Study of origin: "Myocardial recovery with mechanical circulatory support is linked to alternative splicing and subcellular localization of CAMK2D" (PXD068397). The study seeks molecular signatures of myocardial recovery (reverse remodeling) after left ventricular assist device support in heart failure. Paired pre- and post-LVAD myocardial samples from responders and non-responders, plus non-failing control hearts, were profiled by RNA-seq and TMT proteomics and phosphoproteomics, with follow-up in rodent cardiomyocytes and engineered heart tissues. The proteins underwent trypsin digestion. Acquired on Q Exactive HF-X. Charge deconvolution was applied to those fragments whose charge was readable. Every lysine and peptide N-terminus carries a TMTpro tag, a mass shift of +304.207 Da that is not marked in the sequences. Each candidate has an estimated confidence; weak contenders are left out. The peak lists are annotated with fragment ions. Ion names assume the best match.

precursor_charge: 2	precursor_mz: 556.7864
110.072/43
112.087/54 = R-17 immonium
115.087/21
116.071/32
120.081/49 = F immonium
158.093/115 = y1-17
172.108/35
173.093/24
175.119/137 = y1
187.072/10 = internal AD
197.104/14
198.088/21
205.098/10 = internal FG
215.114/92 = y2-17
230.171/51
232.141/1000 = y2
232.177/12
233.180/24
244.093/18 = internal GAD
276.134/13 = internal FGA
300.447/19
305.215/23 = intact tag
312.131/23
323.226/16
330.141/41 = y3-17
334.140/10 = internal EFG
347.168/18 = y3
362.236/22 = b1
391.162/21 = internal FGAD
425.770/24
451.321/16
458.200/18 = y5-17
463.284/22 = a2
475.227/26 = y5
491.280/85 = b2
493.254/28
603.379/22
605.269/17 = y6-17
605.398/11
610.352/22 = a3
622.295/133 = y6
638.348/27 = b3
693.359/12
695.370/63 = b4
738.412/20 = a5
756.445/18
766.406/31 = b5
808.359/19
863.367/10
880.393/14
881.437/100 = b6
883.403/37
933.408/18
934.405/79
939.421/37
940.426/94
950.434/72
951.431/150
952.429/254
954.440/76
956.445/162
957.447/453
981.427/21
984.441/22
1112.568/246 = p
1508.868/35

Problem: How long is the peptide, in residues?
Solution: The peptide is 8 residues long.

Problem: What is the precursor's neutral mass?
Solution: Result 1111.558 Da; calc: (m/z − 1.00728) × 2.

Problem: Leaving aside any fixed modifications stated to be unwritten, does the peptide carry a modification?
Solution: No.

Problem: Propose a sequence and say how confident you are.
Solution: GEFGADGR
Confidence: 99%

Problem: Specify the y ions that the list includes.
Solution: y1, y2, y3, y5 and y6.